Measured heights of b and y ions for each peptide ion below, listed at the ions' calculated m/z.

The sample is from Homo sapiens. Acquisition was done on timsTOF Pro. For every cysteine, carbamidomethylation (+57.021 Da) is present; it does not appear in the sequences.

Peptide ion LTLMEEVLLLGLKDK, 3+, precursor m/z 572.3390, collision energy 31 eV
390.235 : 83 <y3>
560.340 : 81 <y5>
564.355 : 62 <y10 2+>
673.424 : 20 <y6>
786.508 : 81 <y7>
801.463 : 97 <y14 2+>
899.592 : 20 <y8>
998.661 : 100 <y9>
1387.786 : 53 <y12>

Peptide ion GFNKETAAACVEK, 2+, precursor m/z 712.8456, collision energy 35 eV
276.155 : 28 <y2>
319.140 : 37 <b3>
375.224 : 67 <y3>
447.235 : 41 <b4>
535.254 : 14 <y4>
576.278 : 46 <b5>
606.292 : 64 <y5>
677.325 : 15 <b6>
677.329 : 48 <y6>
748.362 : 32 <b7>
748.366 : 15 <y7>
819.400 : 24 <b8>
849.413 : 100 <y8>
890.437 : 8 <b9>
978.456 : 80 <y9>
1050.467 : 15 <b10>
1106.551 : 23 <y10>

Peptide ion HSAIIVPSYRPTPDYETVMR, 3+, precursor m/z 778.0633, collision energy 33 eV
225.098 : 50 <b2>
296.135 : 19 <b3>
306.159 : 11 <y2>
405.228 : 10 <y3>
409.219 : 79 <b4>
506.276 : 28 <y4>
522.303 : 55 <b5>
562.814 : 68 <b10 2+>
621.372 : 19 <b6>
718.425 : 9 <b7>
764.367 : 28 <y12 2+>
798.381 : 11 <y6>
856.409 : 65 <y14 2+>
913.957 : 54 <b16 2+>
962.485 : 36 <y16 2+>
964.481 : 23 <b17 2+>
1010.461 : 25 <y8>
1019.027 : 19 <y17 2+>
1054.546 : 79 <y18 2+>
1098.062 : 100 <y19 2+>

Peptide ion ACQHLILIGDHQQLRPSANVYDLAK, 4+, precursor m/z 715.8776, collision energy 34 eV
218.150 : 54 <y2>
232.075 : 53 <b2>
249.100 : 47 <b4 2+>
331.234 : 36 <y3>
360.134 : 21 <b3>
362.184 : 26 <b6 2+>
418.726 : 86 <b7 2+>
446.261 : 48 <y4>
475.268 : 22 <b8 2+>
497.193 : 100 <b4>
539.282 : 44 <y10 2+>
561.292 : 19 <b10 2+>
609.324 : 18 <y5>
610.277 : 53 <b5>
617.333 : 30 <y11 2+>
629.822 : 63 <b11 2+>
693.851 : 61 <b12 2+>
723.361 : 56 <b6>
737.904 : 16 <y13 2+>
801.934 : 73 <y14 2+>
814.422 : 31 <b14 2+>
836.445 : 42 <b7>
870.463 : 32 <y15 2+>
893.473 : 8 <y8>
927.977 : 21 <y16 2+>
949.529 : 16 <b8>
956.487 : 22 <y17 2+>
1013.029 : 21 <y18 2+>
1069.571 : 66 <y19 2+>
1077.055 : 47 <b19 2+>
1077.557 : 30 <y10>
1126.113 : 18 <y20 2+>
1126.589 : 18 <b20 2+>
1182.655 : 30 <y21 2+>
1233.659 : 17 <y11>
1258.636 : 8 <b11>
1265.635 : 21 <b22 2+>

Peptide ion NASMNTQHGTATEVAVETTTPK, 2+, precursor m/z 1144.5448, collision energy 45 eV
345.213 : 100 <y3>
446.261 : 56 <y4>
547.309 : 22 <y5>
676.351 : 24 <y6>
775.420 : 51 <y7>
846.457 : 47 <y8>
884.368 : 9 <b8>
945.525 : 34 <y9>
1113.474 : 33 <b11>

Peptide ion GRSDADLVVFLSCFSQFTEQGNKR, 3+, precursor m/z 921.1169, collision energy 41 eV
301.162 : 14 <b3>
303.214 : 12 <y2>
407.706 : 98 <b8 2+>
416.189 : 31 <b4>
416.717 : 27 <y7 2+>
417.257 : 51 <y3>
457.241 : 100 <b9 2+>
474.278 : 35 <y4>
530.775 : 76 <b10 2+>
587.317 : 30 <b11 2+>
597.797 : 61 <y10 2+>
602.253 : 32 <b6>
602.337 : 14 <y5>
715.337 : 30 <b7>
731.379 : 57 <y6>
751.346 : 56 <y12 2+>
814.405 : 65 <b8>
832.427 : 12 <y7>
851.404 : 54 <y14 2+>
913.474 : 79 <b9>
974.473 : 13 <y16 2+>
979.496 : 37 <y8>
1060.542 : 40 <b10>
1080.549 : 69 <y18 2+>
1173.626 : 86 <b11>
1194.586 : 36 <y10>
1501.685 : 44 <y12>
1588.717 : 31 <y13>

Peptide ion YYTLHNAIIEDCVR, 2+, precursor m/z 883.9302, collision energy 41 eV
327.134 : 80 <b2>
428.182 : 100 <b3>
434.218 : 28 <y3>
541.266 : 8 <b4>
549.245 : 29 <y4>
678.288 : 88 <y5>
678.325 : 42 <b5>
791.372 : 93 <y6>
792.367 : 45 <b6>
863.405 : 48 <b7>
904.456 : 32 <y7>
975.493 : 36 <y8>
976.489 : 18 <b8>
1089.536 : 47 <y9>
1089.573 : 28 <b9>
1218.615 : 34 <b10>
1226.595 : 24 <y10>
1333.642 : 29 <b11>
1440.726 : 33 <y12>

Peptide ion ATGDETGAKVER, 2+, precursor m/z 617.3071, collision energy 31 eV
304.162 : 53 <y2>
403.230 : 97 <y3>
474.183 : 37 <b5>
531.325 : 79 <y4>
575.231 : 72 <b6>
602.362 : 62 <y5>
632.252 : 29 <b7>
659.383 : 55 <y6>
703.289 : 29 <b8>
760.431 : 100 <y7>
889.474 : 14 <y8>
930.453 : 53 <b10>
1004.501 : 59 <y9>
1061.522 : 37 <y10>
1162.570 : 34 <y11>

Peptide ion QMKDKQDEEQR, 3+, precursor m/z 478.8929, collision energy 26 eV
303.178 : 60 <y2>
316.165 : 62 <b5 2+>
402.678 : 66 <y6 2+>
432.220 : 58 <y3>
466.725 : 73 <y7 2+>
503.228 : 23 <b4>
561.263 : 100 <y4>
588.286 : 73 <y9 2+>
631.323 : 18 <b5>
653.806 : 44 <y10 2+>
676.290 : 79 <y5>
804.348 : 15 <y6>
874.409 : 15 <b7>
932.443 : 39 <y7>
1047.470 : 35 <y8>

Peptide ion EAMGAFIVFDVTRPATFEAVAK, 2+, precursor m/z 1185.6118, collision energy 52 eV
317.218 : 72 <y3>
388.255 : 24 <y4>
460.186 : 100 <b5>
517.298 : 36 <y5>
607.254 : 55 <b6>
819.407 : 11 <b8>
933.504 : 63 <y9>
966.475 : 34 <b9>
1081.502 : 12 <b10>
1180.571 : 25 <b11>
1190.653 : 34 <y11>
1289.721 : 12 <y12>
1404.748 : 39 <y13>
1551.817 : 43 <y14>